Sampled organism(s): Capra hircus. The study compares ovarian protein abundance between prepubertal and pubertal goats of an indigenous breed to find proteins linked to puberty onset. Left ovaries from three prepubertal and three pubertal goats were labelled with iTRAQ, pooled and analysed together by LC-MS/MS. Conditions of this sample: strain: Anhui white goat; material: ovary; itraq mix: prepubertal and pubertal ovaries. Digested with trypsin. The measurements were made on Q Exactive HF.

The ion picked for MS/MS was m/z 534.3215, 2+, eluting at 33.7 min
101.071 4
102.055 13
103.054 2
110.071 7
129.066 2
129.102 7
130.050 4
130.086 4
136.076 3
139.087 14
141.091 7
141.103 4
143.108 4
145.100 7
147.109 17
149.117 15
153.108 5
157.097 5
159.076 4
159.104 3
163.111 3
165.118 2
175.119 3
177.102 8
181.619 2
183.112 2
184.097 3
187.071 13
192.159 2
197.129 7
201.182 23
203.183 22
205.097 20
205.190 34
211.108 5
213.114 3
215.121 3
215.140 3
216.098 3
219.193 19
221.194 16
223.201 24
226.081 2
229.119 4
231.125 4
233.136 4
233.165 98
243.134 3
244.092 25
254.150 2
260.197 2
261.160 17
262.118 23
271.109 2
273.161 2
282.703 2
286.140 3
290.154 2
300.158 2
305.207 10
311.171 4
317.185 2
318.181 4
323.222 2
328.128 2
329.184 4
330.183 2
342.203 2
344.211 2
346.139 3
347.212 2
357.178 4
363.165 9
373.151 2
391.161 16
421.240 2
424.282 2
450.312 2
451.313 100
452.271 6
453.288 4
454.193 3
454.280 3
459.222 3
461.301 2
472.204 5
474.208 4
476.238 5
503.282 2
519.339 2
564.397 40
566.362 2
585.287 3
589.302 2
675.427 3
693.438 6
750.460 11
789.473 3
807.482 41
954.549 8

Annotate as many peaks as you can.
451.313 y_1 +K(itraq8), 564.397 y_2 +I, 693.438 y_3 +E, 750.460 y_4 +G, 807.482 y_5 +G, 954.549 y_6 +F, 261.160 b_2 +IF, 318.181 b_3 +G, 675.427 y_3-H2O, 789.473 y_5-H2O, 233.165 a_2, 226.081 int GGE-H2O, 244.092 int GGE, 262.118 int FGG, 391.161 int FGGE, 102.055 immonium E

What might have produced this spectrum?
1. IFGGEIK(itraq8) [0.99]

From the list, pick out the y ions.
y1, y2, y3, y4, y5 and y6.

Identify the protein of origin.
Protein disulfide-isomerase (A0A8C2S2P6), residues 250 to 256; it is shared, with other genes numbering 3.

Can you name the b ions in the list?
b2 and b3.